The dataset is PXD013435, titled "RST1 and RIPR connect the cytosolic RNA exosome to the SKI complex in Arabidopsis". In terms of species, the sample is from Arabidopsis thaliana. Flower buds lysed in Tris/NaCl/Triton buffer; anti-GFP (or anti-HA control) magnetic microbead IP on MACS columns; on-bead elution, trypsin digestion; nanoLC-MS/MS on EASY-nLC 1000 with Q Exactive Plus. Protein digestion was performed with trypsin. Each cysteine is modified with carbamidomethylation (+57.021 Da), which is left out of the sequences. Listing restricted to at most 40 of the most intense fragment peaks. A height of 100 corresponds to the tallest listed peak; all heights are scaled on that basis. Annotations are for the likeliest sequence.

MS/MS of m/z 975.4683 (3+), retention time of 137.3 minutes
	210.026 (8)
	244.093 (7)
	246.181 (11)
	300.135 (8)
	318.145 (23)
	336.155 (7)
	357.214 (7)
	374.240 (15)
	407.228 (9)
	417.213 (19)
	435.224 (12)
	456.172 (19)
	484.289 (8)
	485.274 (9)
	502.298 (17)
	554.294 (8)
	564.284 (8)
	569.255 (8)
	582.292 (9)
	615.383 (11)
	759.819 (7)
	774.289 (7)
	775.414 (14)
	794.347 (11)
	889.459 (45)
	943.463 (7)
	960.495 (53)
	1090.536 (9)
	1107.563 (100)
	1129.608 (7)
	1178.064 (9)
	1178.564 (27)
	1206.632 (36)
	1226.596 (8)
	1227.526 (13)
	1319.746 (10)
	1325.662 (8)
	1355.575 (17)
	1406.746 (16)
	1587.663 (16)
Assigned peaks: y2 (246.181) | y3 (374.240) | y4 (502.298) | y5 (615.383) | y6 (775.414) | y7 (889.459) | y8 (960.495) | y9 (1107.563) | y10 (1206.632) | y12 (1406.746) | b3 (336.155) | b4 (435.224) | b5 (582.292) | b11 (1227.526) | b12 (1355.575) | y3-NH3 (357.214) | y4-H2O (484.289) | y4-NH3 (485.274) | y8-NH3 (943.463) | y9-NH3 (1090.536) | b3-H2O (318.145) | b4-H2O (417.213) | b5-H2O (564.284) | b14-H2O (1587.663) | a4 (407.228) | a5 (554.294) | int(EN) (244.093)
Match: FSTVFTENDADQYSLVFANCLQQVK
How sure: high, 99%
Other contenders: none
PTMs: only the fixed ones
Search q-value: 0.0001
Precursor neutral mass: 2923.383 Da
Residues whose order the peaks leave open: F1-T3, T6-D11, S14-L15, V24-K25